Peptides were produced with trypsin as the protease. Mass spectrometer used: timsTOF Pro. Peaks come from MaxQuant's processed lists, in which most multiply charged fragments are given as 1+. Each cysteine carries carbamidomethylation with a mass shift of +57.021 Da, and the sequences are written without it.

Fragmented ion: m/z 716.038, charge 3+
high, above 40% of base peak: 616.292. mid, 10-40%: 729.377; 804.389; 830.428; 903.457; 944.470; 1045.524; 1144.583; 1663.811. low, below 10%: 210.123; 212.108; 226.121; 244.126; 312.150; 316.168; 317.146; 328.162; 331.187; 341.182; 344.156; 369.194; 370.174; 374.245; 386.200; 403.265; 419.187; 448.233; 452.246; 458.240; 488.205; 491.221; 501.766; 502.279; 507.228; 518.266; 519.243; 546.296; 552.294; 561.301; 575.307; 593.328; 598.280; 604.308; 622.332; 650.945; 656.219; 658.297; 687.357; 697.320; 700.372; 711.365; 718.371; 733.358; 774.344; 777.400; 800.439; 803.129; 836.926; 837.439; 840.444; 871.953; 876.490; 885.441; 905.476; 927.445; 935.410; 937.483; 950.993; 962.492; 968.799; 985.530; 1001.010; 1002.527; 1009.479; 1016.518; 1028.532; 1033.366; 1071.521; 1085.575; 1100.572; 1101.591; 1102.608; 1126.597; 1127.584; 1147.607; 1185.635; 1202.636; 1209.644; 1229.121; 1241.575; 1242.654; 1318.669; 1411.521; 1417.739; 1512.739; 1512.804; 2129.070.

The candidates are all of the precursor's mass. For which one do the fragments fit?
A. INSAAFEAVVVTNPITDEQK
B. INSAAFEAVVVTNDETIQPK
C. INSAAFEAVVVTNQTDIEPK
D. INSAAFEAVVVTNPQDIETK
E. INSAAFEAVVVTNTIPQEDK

E
How many b and y ions does each candidate match? 14 for A, 13 for B, 13 for C, 13 for D and 17 for E.

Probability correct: 99%
Identified fragments:
210.123  b2-H2O
226.121  int(PQ)
244.126  y2-H2O
317.146  int(TNT)
344.156  int(NSAA)
386.200  b4
519.243  y4
598.280  y5-H2O
604.308  b6
616.292  y5
622.332  y11++
711.365  y6-H2O
729.377  y6
733.358  b7
804.389  b8
830.428  y7
836.926  y15-NH3++
871.953  y16-H2O++
885.441  b9-H2O
903.457  b9
927.445  y8-NH3
944.470  y8
950.993  y18-H2O++
1002.527  b10
1045.524  y9
1101.591  b11
1144.583  y10
1202.636  b12
1417.739  b14
1512.804  b15-H2O